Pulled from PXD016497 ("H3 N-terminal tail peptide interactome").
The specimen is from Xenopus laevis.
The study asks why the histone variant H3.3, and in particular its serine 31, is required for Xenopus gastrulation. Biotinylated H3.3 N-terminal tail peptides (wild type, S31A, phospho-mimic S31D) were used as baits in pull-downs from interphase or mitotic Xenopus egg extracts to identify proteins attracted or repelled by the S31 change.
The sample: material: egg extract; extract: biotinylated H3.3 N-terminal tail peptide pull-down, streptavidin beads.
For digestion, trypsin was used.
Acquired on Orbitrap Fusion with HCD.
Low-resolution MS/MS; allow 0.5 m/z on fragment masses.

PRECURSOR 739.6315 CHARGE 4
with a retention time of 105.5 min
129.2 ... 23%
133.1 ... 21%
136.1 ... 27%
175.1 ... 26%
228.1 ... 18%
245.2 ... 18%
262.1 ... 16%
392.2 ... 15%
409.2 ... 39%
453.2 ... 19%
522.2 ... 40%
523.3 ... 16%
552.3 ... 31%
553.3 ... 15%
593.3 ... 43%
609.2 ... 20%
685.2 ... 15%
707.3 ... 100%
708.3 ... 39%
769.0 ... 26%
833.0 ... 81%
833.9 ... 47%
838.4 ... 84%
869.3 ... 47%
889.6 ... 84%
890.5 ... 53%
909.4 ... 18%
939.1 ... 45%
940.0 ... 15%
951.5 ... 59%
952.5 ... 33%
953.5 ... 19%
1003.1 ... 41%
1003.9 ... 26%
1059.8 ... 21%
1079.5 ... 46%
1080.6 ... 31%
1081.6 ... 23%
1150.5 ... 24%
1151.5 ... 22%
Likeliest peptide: LSDHVGMEPALKEEQIVQLMNAIFSR
Match probability: 99%
PTMs: none
Elemental formula: C129H211N35O40S2
Theoretical neutral mass: 2954.4994 Da
Error: -0.8 ppm
Intensity explained: 78%
Cleavages seen: 17 of 25
Protein: Dolichyl-diphosphooligosaccharide--protein glycosyltransferase subunit 2 (rpn2.L, A0A8J0U5P7)
Protein positions: 224-249
Protein's organism: Xenopus laevis
Neutral mass: 2954.497 Da
Labelled peaks: 175.1 y1 | 245.2 y2-17 | 262.1 y2 | 392.2 y3-17 | 409.2 y3 | 453.2 b4 | 522.2 y4 | 523.3 y4 isotope | 552.3 b5 | 553.3 b5 isotope | 593.3 y5 | 609.2 b6 | 707.3 y6 | 708.3 y6 isotope | 769.0 b14(2+) | 833.0 b15(2+) | 838.4 y7 | 869.3 b8 | 889.6 b16(2+) | 939.1 b17(2+) | 951.5 y8 | 952.5 y8 isotope | 1003.1 b18(2+) | 1059.8 b19(2+) | 1079.5 y9 | 1080.6 y9 isotope | 1150.5 b11 | 1151.5 b11 isotope